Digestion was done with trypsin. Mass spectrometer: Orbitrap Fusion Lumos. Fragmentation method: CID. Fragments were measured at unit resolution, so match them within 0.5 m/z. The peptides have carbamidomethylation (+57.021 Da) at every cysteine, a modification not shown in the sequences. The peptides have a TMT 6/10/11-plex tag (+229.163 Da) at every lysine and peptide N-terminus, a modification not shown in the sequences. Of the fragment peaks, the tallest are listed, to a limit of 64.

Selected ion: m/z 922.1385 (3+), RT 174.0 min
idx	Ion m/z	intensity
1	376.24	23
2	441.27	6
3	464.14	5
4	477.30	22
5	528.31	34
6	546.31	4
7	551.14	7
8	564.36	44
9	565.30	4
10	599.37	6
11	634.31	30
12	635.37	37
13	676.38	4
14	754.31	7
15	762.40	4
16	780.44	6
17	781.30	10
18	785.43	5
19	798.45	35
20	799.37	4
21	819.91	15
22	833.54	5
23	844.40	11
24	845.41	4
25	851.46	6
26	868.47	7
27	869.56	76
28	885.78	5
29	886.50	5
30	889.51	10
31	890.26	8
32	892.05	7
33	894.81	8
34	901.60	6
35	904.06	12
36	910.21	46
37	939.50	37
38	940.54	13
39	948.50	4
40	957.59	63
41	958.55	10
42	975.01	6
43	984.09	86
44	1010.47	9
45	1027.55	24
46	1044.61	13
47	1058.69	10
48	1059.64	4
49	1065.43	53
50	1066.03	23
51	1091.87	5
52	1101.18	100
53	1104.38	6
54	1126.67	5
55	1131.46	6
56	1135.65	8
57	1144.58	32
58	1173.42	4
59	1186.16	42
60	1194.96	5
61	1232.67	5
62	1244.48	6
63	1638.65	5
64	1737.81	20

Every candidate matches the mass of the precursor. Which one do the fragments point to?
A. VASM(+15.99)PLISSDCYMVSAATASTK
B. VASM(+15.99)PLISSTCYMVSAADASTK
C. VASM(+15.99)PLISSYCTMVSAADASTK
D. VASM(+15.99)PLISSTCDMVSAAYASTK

D: VASM(+15.99)PLISSTCDMVSAAYASTK. Matches among the b and y ions: 11 for A, 13 for B, 12 for C and 19 for D.

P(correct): 0.99
Ion assignments: 376.24 (y1+) | 477.30 (y2+) | 564.36 (y3+) | 635.37 (y4+) | 798.45 (y5+) | 940.54 (y7+) | 1027.55 (y8+) | 1126.67 (y9+) | 634.31 (b4+) | 844.40 (b6+) | 957.59 (b7+) | 1044.61 (b8+) | 1232.67 (b10+) | 754.31 (b12++) | 1638.65 (b13+) | 819.91 (b13++) | 1737.81 (b14+) | 948.50 (b16++) | 984.09 (b17++) | 1065.43 (b18++) | 1101.18 (b19++) | 1144.58 (b20++) | 1194.96 (b21++) | 546.31 (y3-H2O+) | 780.44 (y5-H2O+) | 851.46 (y6-H2O+) | 1010.47 (y8-NH3+) | 904.06 (b15-H2O++) | 975.01 (b17-H2O++) | 1135.65 (b20-H2O++) | 1186.16 (b21-H2O++) | 869.56 (y6+ or b14++) | 939.50 (b7-H2O+ or b16-H2O++) | 565.30 (y3+ isotope) | 799.37 (y5+ isotope) | 845.41 (b6+ isotope) | 958.55 (b7+ isotope)